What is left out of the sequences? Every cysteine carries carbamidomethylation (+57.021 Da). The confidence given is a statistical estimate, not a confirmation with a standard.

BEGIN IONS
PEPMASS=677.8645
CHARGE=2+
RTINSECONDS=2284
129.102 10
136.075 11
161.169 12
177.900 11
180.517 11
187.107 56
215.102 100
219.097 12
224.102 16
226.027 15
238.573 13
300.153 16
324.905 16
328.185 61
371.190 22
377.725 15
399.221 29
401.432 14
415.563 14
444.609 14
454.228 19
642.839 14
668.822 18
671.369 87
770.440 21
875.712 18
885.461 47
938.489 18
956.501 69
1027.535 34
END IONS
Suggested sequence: DVIAADVPADAVAK
Posterior probability: 0.90
Mass error: +0.3 ppm | Protein match: ATPase (MSMEI_4917, I7GDF3) | Residues the ladder does not order: D1-V2, P8-K14
Assigned peaks:
129.102 → y1-H2O
187.107 → a2
215.102 → b2
328.185 → b3
371.190 → internal-IAAD
399.221 → b4
454.228 → internal-PADAV
671.369 → y7
770.440 → y8
885.461 → y9
938.489 → y10-H2O
956.501 → y10
1027.535 → y11

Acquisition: Taxonomy: Mycolicibacterium smegmatis. Cleaved with trypsin. Measured on Orbitrap Fusion Lumos (HCD).